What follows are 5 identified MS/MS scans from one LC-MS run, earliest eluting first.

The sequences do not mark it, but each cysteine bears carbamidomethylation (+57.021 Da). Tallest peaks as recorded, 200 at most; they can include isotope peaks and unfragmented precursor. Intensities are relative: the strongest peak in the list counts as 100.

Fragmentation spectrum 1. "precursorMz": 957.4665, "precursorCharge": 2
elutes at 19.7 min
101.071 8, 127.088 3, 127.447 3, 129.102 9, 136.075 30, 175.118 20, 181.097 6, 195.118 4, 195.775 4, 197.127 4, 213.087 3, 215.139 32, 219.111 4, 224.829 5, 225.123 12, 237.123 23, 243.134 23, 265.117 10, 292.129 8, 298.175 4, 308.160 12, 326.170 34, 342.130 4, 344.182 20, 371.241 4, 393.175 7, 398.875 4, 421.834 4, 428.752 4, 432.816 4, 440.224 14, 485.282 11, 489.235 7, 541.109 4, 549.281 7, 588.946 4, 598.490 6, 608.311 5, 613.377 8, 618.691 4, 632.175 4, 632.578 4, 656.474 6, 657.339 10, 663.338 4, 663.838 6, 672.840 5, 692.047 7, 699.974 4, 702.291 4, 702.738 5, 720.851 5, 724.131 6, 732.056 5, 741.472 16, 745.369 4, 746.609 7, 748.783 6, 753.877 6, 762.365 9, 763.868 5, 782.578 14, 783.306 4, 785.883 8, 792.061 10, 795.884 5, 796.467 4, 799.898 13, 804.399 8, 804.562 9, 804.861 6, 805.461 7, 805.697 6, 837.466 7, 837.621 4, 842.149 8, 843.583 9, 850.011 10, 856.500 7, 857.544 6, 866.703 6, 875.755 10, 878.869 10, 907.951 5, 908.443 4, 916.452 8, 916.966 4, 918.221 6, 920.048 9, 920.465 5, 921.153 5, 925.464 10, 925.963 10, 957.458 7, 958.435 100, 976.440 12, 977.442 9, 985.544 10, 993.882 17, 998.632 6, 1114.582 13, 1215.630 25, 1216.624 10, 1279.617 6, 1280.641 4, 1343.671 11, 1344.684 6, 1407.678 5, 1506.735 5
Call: ELTYQTEEDKKNLM[Oxidation]R (99%)
Observed mass: 1912.918 Da
Annotation: Imm-Q (101.071), Imm-Y (136.075), y_1 (175.118), a_2 (215.139), b_2-H2O (225.123), b_2 (243.134), b_3-H2O (326.170), b_3 (344.182), y_3-CH4SO (371.241), TYQ internal (393.175), y_4-CH4SO (485.282), b_4-H2O (489.235), y_4 (549.281), y_5-CH4SO (613.377), y_6-CH4SO (741.472), y_12-CH4SO^2 (753.877), y_12^2 (785.883), y_6 (805.461), y_7-CH4SO (856.500), precursor-CH4SO^2 (925.464), precursor-CH4SO^2+i (925.963), b_8-H2O (976.440), b_8-H2O+i (977.442), y_8-CH4SO (985.544), y_9-CH4SO (1114.582), y_10-CH4SO (1215.630), y_10-CH4SO+i (1216.624), y_10 (1279.617), y_11 (1407.678)

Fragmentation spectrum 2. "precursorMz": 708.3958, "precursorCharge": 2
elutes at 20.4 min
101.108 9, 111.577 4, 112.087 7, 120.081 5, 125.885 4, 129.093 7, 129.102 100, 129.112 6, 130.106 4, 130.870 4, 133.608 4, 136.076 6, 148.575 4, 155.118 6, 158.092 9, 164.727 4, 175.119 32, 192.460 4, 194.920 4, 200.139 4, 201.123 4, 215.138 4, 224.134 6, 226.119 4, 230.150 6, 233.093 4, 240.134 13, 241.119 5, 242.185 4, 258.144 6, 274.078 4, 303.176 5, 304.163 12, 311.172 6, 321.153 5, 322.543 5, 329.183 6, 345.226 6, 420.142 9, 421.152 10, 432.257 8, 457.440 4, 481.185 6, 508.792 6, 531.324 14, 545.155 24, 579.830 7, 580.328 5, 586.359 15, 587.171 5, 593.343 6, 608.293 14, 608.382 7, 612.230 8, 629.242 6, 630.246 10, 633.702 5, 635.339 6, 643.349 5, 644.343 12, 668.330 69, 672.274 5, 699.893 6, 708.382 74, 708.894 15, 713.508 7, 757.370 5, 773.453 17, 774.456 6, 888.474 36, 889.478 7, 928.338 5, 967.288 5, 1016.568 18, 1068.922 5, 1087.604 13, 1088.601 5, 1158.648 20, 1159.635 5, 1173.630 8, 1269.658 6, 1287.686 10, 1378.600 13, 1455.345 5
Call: KEAAKDELSVGLR (99%)
Observed mass: 1414.777 Da
Annotation: a_1 (101.108), Imm-R-NH3 (112.087), Imm-R (129.112), y_1-NH3 (158.092), y_1 (175.119), a_2 (230.150), b_2-H2O (240.134), b_2-NH3 (241.119), b_2 (258.144), b_3-H2O (311.172), b_3 (329.183), y_3 (345.226), y_9^2 (508.792), y_5 (531.324), y_11^2 (579.830), y_11^2+i (580.328), y_12-H2O^2 (635.339), b_6 (643.349), y_12^2 (644.343), precursor-NH3^2 (699.893), y_7 (773.453), y_7+i (774.456), y_8 (888.474), y_8+i (889.478), y_9 (1016.568), y_10 (1087.604), y_10+i (1088.601), y_11 (1158.648), y_12-H2O (1269.658), y_12 (1287.686)

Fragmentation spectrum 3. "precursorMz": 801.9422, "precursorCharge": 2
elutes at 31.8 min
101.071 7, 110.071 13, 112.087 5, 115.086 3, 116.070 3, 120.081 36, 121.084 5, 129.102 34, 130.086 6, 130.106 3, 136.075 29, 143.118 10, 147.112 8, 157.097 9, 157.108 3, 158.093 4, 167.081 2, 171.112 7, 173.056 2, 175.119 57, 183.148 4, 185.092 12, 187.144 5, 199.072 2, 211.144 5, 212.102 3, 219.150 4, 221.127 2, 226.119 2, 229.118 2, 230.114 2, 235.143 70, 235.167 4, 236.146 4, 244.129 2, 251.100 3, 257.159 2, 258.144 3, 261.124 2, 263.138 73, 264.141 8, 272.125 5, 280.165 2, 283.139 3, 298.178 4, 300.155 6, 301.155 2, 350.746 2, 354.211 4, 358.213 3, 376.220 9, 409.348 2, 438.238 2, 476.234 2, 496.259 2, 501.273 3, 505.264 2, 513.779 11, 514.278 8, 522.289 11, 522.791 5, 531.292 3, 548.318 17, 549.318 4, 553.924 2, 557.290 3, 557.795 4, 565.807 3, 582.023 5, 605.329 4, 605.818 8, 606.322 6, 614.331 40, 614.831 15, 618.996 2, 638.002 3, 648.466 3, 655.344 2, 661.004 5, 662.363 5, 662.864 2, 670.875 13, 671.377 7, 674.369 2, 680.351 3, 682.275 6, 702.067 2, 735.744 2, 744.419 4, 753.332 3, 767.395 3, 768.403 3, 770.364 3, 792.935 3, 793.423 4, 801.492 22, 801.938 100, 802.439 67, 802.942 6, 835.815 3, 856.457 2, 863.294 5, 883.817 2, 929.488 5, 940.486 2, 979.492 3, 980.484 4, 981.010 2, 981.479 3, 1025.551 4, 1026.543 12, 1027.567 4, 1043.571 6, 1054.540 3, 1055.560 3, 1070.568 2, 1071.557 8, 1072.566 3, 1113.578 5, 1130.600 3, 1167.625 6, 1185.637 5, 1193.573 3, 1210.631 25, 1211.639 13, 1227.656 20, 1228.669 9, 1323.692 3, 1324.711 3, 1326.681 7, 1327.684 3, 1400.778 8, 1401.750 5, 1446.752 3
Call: YVLPSPGQGRPYIR (90%)
Observed mass: 1601.870 Da
Annotation: Imm-Q (101.071), Imm-R-NH3 (112.087), Imm-Y (136.075), PS-CO internal (157.097), y_1-H2O (157.108), y_1-NH3 (158.093), PS-H2O internal (167.081), y_1 (175.119), LP-CO internal (183.148), PS internal (185.092), LP internal (211.144), a_2 (235.143), a_2+i (236.146), PY internal (261.124), b_2 (263.138), b_2+i (264.141), PGQ internal (283.139), b_3-H2O (358.213), b_3 (376.220), PGQGR internal (496.259), y_9-NH3^2 (513.779), y_9-NH3^2+i (514.278), y_9^2 (522.289), y_9^2+i (522.791), y_4-NH3 (531.292), y_4 (548.318), y_4+i (549.318), y_10-NH3^2 (557.290), y_10-NH3^2+i (557.795), y_10^2 (565.807), y_11-H2O^2 (605.329), y_11-NH3^2 (605.818), y_11-NH3^2+i (606.322), y_11^2 (614.331), y_11^2+i (614.831), y_12-NH3^2 (662.363), y_12-NH3^2+i (662.864), y_12^2 (670.875), y_12^2+i (671.377), y_6-NH3 (744.419), precursor-H2O^2 (792.935), precursor-NH3^2 (793.423), precursor^2 (801.938), precursor^2+i (802.439), precursor^2+2i (802.942), y_8-NH3 (929.488), y_9-NH3 (1026.543), a_10 (1027.567), y_9 (1043.571), b_10 (1055.560), y_10-NH3 (1113.578), y_10 (1130.600), y_11-NH3 (1210.631), y_11-NH3+i (1211.639), y_11 (1227.656), y_11+i (1228.669)

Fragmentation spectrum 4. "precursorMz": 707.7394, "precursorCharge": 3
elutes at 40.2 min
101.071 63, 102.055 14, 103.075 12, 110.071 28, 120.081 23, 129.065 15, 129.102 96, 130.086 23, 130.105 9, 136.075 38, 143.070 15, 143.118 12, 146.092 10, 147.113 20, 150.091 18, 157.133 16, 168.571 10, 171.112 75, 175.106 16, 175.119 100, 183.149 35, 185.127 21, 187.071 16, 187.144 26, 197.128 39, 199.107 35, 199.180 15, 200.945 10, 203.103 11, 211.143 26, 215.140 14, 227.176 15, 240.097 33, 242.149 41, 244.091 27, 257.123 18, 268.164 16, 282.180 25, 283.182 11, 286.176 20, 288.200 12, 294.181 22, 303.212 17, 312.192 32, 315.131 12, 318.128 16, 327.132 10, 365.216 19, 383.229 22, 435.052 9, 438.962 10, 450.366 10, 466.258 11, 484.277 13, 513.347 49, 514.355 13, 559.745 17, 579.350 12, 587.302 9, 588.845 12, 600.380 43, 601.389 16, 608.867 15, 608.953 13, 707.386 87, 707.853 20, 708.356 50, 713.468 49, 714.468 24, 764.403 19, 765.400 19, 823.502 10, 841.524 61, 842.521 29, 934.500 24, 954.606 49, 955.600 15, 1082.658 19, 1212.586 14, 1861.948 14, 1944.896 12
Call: TPLATIADQQQLQLSPLKR (99%)
Observed mass: 2120.196 Da
Annotation: Imm-Q (101.071), a_2 (171.112), y_1 (175.119), b_2 (199.107), LAT-H2O internal (268.164), PLA internal (282.180), PLA internal+i (283.182), LAT internal (286.176), b_3-H2O (294.181), y_2 (303.212), b_3 (312.192), ADQ internal (315.131), b_4-H2O (365.216), b_4 (383.229), b_5-H2O (466.258), b_5 (484.277), y_4 (513.347), y_4+i (514.355), b_6-H2O (579.350), y_5 (600.380), y_5+i (601.389), y_6 (713.468), y_6+i (714.468), y_7-H2O (823.502), y_7 (841.524), y_7+i (842.521), y_8 (954.606), y_9 (1082.658)

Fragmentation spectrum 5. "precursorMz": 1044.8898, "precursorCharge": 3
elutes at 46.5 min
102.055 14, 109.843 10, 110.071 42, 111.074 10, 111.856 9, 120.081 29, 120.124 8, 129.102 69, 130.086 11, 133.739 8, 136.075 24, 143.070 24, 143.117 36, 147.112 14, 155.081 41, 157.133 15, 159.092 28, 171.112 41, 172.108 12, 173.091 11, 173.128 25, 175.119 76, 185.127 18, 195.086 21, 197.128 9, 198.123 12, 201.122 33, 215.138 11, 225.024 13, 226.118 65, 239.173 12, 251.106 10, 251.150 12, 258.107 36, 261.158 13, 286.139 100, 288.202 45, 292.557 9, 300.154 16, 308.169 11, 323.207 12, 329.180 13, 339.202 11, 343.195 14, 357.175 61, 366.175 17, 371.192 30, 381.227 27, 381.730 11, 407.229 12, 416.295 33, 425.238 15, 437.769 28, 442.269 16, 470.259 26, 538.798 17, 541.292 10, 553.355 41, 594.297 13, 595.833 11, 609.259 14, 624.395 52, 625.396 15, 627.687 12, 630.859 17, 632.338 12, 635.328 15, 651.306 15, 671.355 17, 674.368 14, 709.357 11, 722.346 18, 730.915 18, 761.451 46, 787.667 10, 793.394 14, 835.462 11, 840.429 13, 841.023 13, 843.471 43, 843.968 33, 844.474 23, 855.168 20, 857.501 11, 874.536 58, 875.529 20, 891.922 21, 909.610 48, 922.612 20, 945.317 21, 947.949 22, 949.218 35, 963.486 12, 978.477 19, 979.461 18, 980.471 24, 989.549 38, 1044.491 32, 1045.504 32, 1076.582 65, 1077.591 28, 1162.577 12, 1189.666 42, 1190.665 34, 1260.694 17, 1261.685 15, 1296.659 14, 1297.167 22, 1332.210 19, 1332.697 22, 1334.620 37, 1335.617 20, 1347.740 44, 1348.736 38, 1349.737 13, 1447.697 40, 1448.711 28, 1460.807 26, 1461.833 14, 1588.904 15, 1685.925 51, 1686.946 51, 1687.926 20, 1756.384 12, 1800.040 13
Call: VADALANAAGHLDDLPGALSALSDLHAHKLR (99%)
Observed mass: 3131.648 Da
Annotation: Imm-H (110.071), Imm-H+i (111.074), a_2 (143.117), PG internal (155.081), AL-CO internal (157.133), b_2 (171.112), LS-CO internal (173.128), y_1 (175.119), AL internal (185.127), GH internal (195.086), LS internal (201.122), PGA internal (226.118), HL internal (251.150), ADA internal (258.107), b_3 (286.139), y_2 (288.202), DAL internal (300.154), GHL internal (308.169), a_4 (329.180), LPGA internal (339.202), ALSA internal (343.195), b_4 (357.175), HLD internal (366.175), ADAL internal (371.192), y_6^2 (381.227), y_6^2+i (381.730), y_3 (416.295), y_7^2 (437.769), b_5 (470.259), y_9^2 (538.798), b_6 (541.292), y_4 (553.355), y_5 (624.395), y_5+i (625.396), y_11^2 (630.859), y_12^2 (674.368), b_8-NH3 (709.357), y_13^2 (730.915), y_6 (761.451), y_16^2 (843.471), y_16^2+i (843.968), y_16^2+2i (844.474), y_7-NH3 (857.501), y_7 (874.536), b_21-H2O^2 (963.486), y_8 (989.549), y_9 (1076.582), y_9+i (1077.591), y_10 (1189.666), y_10+i (1190.665), y_11 (1260.694), y_25^2 (1296.659), y_25^2+i (1297.167), y_26^2 (1332.210), b_14 (1334.620), b_14+i (1335.617), y_12 (1347.740), y_12+i (1348.736), y_12+2i (1349.737), b_15 (1447.697), b_15+i (1448.711), y_13 (1460.807), y_15 (1588.904), y_16 (1685.925)

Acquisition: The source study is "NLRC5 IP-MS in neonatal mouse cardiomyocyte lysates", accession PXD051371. The sample material stems from Mus musculus. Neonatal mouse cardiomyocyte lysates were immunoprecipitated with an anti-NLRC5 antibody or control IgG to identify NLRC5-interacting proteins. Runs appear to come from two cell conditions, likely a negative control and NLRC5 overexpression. Lysates immunoprecipitated with anti-NLRC5 or rabbit IgG on protein A/G magnetic beads, SDS-PAGE, digestion; nanoLC C18 60 min gradient on Easy nLC 1200, data-dependent acquisition on Q Exactive HF. The protease here was trypsin. Acquired on Q Exactive HF with HCD.